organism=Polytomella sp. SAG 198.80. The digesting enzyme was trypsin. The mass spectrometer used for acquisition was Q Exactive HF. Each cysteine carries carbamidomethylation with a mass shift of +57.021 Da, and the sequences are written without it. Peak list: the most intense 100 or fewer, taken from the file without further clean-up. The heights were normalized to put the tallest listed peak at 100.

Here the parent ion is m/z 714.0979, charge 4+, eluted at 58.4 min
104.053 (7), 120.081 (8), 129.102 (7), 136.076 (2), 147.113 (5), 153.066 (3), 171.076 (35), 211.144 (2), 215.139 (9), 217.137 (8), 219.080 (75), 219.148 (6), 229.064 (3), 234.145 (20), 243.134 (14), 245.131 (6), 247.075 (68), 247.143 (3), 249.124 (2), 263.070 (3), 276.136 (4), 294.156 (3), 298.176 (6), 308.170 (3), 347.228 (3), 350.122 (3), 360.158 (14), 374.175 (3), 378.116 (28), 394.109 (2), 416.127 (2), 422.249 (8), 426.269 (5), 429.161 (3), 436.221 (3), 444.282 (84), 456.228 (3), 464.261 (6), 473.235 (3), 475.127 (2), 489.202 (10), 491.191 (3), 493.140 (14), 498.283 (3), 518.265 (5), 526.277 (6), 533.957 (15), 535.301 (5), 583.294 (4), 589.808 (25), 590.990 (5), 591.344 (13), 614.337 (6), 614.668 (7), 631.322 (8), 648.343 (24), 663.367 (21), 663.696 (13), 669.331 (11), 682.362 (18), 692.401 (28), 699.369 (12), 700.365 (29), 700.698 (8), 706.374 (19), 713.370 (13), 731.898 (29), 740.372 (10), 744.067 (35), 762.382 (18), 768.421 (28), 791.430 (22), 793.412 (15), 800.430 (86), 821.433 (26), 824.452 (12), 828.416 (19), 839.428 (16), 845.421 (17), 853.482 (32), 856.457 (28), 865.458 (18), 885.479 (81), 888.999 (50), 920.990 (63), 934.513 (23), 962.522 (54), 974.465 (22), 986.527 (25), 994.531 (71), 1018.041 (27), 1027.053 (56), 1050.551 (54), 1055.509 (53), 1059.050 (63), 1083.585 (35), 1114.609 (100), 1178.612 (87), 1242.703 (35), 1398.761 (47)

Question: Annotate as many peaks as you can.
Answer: 147.11 = y1, 234.15 = y2, 347.23 = y3, 444.28 = y4, 591.34 = y5, 692.40 = y6, 821.43 = y7, 934.51 = y8, 1178.61 = y10, 589.81 = y10++, 731.90 = y13++, 800.43 = y14++, 533.96 = y14+++, 885.48 = y16++, 920.99 = y17++, 614.34 = y17+++, 994.53 = y18++, 663.37 = y18+++, 1059.05 = y19++, 706.37 = y19+++, 744.07 = y20+++, 247.08 = b2, 378.12 = b3, 493.14 = b4, 129.10 = y1-H2O, 426.27 = y4-H2O, 1114.61 = y10-CH4SO, 1242.70 = y11-CH4SO, 791.43 = y14-H2O++, 853.48 = y16-CH4SO++, 889.00 = y17-CH4SO++, 1027.05 = y19-CH4SO++, 1050.55 = y19-NH3++, 229.06 = b2-H2O, 475.13 = b4-H2O, 219.08 = a2, 350.12 = a3, 211.14 = internal PL, 215.14 = internal LE-CO, 217.14 = internal ML-CO, 243.13 = internal LE, 245.13 = internal ML, 249.12 = internal TF, 276.14 = internal FAG, 294.16 = internal HGV, 298.18 = internal PLS, 308.17 = internal GLH, 360.16 = internal DML, 374.18 = internal MLE, 422.25 = internal HGVK, 489.20 = internal DMLE, 104.05 = M immonium, 120.08 = F immonium, 614.67 = y17+++ iso1, 663.70 = y18+++ iso1

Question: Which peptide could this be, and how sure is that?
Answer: DMMDMLEFAGLHGVKPM(ox)IETFPLSK, high, 99%